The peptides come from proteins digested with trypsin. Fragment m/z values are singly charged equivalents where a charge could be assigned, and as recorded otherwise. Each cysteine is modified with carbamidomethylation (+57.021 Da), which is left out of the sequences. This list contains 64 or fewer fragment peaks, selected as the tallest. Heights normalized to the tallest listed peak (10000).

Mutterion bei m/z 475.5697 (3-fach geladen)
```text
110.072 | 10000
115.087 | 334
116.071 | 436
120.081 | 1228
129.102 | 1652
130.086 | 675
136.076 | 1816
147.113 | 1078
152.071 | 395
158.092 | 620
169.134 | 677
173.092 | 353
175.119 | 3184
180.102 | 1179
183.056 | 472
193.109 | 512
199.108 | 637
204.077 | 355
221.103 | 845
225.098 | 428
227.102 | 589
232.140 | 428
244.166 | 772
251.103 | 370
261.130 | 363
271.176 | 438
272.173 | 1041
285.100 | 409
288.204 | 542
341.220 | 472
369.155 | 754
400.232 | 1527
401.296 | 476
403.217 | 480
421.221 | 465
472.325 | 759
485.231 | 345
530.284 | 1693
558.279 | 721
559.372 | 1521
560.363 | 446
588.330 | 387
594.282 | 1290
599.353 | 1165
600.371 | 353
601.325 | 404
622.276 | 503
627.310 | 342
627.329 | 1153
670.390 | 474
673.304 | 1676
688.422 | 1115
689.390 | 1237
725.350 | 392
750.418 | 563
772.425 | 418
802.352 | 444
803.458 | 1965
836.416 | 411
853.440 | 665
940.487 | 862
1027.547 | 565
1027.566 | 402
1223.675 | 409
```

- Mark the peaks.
    175.119 y1
  288.204 y2
  472.325 y4
  940.487 y8
  285.100 b2
  622.276 b5
  369.155 b6++
  158.092 y1-NH3
  271.176 y2-NH3
  670.390 y6-H2O
  221.103 b2-CH4SO
  421.221 b4-CH4SO
  558.279 b5-CH4SO
  673.304 b6-CH4SO
  802.352 b7-CH4SO
  594.282 a5
  110.072 H immonium

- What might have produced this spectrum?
  HM(+15.99)ISHDESALLR
ID confidence: 99%